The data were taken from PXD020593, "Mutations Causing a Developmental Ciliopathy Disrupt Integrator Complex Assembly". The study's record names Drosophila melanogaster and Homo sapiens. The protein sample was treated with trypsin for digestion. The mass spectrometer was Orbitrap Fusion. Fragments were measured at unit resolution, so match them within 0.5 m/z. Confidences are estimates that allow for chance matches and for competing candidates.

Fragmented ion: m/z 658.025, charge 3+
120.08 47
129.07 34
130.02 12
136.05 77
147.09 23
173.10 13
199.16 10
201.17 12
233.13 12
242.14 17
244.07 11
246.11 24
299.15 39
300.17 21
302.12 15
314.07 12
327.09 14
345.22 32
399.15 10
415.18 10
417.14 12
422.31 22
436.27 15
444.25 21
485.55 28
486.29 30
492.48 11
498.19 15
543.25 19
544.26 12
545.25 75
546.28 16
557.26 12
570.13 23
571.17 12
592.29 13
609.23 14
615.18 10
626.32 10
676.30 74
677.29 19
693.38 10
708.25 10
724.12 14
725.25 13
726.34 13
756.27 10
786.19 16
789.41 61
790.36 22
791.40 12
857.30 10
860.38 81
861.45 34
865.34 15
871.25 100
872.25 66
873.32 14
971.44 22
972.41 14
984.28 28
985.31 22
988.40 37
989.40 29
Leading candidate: YYKDPGFIQALMTVVVK [99%]
Mods: none
Molecular formula: C94H146N20O24S
Calculated mass: 1971.0540 Da
Observed mass: 1971.053 Da
Order taken from the database: Y1-D4, P5-F7
Matched peaks:
120.08 47 immonium F
129.07 34 y1-H2O
130.02 12 ?
136.05 77 immonium Y
147.09 23 y1
173.10 13 y3^2+
199.16 10 ?
201.17 12 ?
233.13 12 ?
242.14 17 ?
244.07 11 ?
246.11 24 y2
299.15 39 a2
300.17 21 ?
302.12 15 ?
314.07 12 ?
327.09 14 b2 or y3-H2O
345.22 32 y3
399.15 10 ?
415.18 10 ?
417.14 12 ?
422.31 22 ?
436.27 15 b7^2+
444.25 21 y4
485.55 28 ?
486.29 30 ?
492.48 11 ?
498.19 15 ?
543.25 19 ?
544.26 12 ?
545.25 75 y5
546.28 16 y5 13C
557.26 12 ?
570.13 23 b4
571.17 12 b4 13C
592.29 13 b10^2+
609.23 14 ?
615.18 10 ?
626.32 10 ?
676.30 74 y6
677.29 19 y6 13C
693.38 10 ?
708.25 10 ?
724.12 14 ?
725.25 13 ?
726.34 13 ?
756.27 10 ?
786.19 16 ?
789.41 61 y7
790.36 22 y7 13C
791.40 12 ?
857.30 10 ?
860.38 81 y8
861.45 34 y8 13C
865.34 15 ?
871.25 100 b7
872.25 66 b7 13C
873.32 14 ?
971.44 22 y9-NH3
972.41 14 y9-NH3 13C
984.28 28 b8
985.31 22 b8 13C
988.40 37 y9
989.40 29 y9 13C